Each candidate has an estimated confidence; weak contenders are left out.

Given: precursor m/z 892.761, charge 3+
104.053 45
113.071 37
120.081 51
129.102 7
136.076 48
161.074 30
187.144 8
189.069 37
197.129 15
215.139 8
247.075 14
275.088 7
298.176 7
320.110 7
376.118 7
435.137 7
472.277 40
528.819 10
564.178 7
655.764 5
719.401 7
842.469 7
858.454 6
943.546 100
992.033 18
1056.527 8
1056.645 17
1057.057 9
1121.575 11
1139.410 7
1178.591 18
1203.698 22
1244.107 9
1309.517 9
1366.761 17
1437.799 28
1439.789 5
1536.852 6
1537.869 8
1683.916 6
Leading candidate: GMMDEEGNQFVAYFLPVEETLKK isolated at M+1
Assignment confidence: good
Close rivals: none
Modified residues: none
Calculated monoisotopic mass: 2674.2659 Da
Intensity explained: 81%
Taxon: Homo sapiens
Measured neutral mass: 2675.261 Da (M+1 peak)
Order not fixed by the main ion series: G1-M2, G7-Q9, P16-K23
Interpreted peaks:
943.546 y8
472.277 y8²⁺
528.819 y9²⁺
1203.698 y10
1366.761 y11
1437.799 y12
719.401 y12²⁺
842.469 y14²⁺
992.033 y17²⁺
1178.591 y20²⁺
1244.107 y21²⁺
189.069 b2
320.110 b3
435.137 b4
564.178 b5
1139.410 b10
1309.517 b12
129.102 y1-H2O
161.074 a2
187.144 int. TL-CO
197.129 int. PV
215.139 int. TL
247.075 int. MD
376.118 int. MDE
104.053 immonium M
120.081 immonium F
136.076 immonium Y

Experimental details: Sample source (organism): Homo sapiens. Sample details: material: cells; strain: 143B.TK- and its rho0 derivative (mixed); method: SILAC labelling, Q Exactive; silac mix: rho0 cells versus parental 143B.TK- cells. The protease used was trypsin. Fragmentation type: HCD.